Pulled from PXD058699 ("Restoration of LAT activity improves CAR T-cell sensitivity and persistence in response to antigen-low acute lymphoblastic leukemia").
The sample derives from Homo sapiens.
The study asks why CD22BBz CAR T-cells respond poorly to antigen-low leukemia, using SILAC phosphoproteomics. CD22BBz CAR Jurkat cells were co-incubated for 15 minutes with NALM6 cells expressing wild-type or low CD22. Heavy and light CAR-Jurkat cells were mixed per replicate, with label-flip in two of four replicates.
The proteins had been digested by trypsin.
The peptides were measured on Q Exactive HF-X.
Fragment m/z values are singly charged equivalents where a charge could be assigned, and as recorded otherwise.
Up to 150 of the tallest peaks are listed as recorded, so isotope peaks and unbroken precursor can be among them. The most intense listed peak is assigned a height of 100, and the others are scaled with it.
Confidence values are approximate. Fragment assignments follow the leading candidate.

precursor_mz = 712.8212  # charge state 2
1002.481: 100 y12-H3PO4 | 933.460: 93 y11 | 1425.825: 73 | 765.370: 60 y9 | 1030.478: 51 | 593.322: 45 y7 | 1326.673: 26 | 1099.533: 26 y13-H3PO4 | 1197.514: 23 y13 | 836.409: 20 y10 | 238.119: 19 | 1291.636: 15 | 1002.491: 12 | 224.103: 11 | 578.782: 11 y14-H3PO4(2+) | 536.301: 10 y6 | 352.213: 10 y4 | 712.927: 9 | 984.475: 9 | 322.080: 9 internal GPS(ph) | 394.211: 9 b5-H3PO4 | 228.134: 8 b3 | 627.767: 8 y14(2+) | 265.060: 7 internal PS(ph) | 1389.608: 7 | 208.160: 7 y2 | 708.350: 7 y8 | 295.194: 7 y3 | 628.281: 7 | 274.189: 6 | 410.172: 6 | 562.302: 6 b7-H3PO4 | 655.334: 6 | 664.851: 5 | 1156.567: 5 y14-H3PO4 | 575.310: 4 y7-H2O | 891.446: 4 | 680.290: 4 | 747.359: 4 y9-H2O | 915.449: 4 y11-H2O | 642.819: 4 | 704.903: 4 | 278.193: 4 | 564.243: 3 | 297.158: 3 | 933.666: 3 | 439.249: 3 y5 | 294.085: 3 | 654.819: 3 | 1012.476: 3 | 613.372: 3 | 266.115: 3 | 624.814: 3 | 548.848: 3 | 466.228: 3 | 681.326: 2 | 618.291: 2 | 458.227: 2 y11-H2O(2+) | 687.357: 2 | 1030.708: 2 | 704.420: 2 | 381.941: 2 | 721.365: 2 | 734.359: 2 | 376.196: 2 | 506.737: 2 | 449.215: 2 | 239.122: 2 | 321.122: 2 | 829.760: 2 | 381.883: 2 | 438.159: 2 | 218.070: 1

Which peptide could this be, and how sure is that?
{"GLGPS(ph)PAGDGPSGSGK(+4)": "secure, 99%"}

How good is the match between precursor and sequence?
The computed m/z is 712.8214; the error is therefore -0.3 ppm.

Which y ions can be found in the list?
y2, y3, y4, y5, y6, y7, y8, y9, y10, y11, y13 and y14.